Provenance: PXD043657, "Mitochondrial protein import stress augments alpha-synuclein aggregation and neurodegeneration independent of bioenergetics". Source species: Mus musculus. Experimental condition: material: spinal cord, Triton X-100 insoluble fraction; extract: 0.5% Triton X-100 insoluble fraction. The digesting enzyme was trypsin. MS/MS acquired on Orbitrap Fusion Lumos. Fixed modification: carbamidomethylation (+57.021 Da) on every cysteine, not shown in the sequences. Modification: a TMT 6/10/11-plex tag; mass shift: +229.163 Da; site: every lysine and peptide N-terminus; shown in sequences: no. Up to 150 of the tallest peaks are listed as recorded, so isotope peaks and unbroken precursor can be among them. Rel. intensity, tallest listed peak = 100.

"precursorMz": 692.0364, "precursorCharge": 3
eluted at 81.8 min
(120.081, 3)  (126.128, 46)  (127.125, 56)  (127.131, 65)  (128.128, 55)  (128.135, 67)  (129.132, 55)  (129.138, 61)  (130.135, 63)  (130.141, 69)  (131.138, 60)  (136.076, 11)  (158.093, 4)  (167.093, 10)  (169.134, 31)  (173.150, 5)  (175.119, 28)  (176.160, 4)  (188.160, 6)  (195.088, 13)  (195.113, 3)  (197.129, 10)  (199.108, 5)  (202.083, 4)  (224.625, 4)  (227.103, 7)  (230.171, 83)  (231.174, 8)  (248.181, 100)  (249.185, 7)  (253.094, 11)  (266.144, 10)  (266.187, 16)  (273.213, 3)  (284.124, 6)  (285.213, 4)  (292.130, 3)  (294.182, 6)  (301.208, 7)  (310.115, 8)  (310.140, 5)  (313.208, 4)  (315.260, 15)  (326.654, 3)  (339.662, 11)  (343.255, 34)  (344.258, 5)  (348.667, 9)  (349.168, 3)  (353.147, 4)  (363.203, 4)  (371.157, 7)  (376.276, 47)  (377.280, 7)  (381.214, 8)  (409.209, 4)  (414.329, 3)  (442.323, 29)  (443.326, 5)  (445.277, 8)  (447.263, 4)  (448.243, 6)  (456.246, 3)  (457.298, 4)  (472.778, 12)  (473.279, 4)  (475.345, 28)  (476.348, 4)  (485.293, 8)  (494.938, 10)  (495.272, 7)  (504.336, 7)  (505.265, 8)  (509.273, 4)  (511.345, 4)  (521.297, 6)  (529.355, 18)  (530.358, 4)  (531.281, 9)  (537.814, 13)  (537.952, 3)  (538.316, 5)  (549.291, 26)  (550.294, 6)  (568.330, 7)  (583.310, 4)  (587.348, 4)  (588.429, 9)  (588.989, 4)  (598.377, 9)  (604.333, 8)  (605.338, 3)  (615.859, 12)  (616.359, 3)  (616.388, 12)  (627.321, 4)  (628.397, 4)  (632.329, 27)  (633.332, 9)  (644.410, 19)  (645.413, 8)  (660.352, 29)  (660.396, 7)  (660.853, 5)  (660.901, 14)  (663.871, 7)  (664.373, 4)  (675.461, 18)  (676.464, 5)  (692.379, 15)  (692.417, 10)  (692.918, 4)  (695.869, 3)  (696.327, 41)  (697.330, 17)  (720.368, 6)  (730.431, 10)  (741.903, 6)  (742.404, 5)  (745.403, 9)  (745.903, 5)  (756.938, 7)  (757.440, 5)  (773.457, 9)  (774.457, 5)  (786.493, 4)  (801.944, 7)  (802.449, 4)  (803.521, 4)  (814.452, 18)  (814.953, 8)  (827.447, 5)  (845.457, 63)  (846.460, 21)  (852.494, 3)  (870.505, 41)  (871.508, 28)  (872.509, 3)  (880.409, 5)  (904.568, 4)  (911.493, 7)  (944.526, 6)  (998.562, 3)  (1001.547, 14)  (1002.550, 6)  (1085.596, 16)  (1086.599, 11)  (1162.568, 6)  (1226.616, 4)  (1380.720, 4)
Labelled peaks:
175.119	y1
644.410	y6
773.457	y7
870.505	y8
998.562	y9
1085.596	y10
509.273	y14³⁺
301.208	b1
448.243	b2
549.291	b3
696.327	b4
158.093	y1-NH3
852.494	y8-H2O
485.293	b3-CH4SO
531.281	b3-H2O
632.329	b4-CH4SO
273.213	a1
521.297	a3
230.171	whole tag
126.128	reporter
127.125	reporter
127.131	reporter
128.128	reporter
128.135	reporter
129.132	reporter
129.138	reporter
130.135	reporter
130.141	reporter
131.138	reporter
231.174	whole tag iso1
550.294	b3 iso1
633.332	b4-CH4SO iso1
645.413	y6 iso1
697.330	b4 iso1
774.457	y7 iso1
871.508	y8 iso1
872.509	y8 iso2
1086.599	y10 iso1
Match: AM[Oxidation]TM[Oxidation]PPVSQPEGSIVLR (0.99)
Precursor error: +3.5 ppm
Cleavages seen: 10 of 16
Species: Mus musculus
Order not shown by the fragments: P5-V7, G12-L16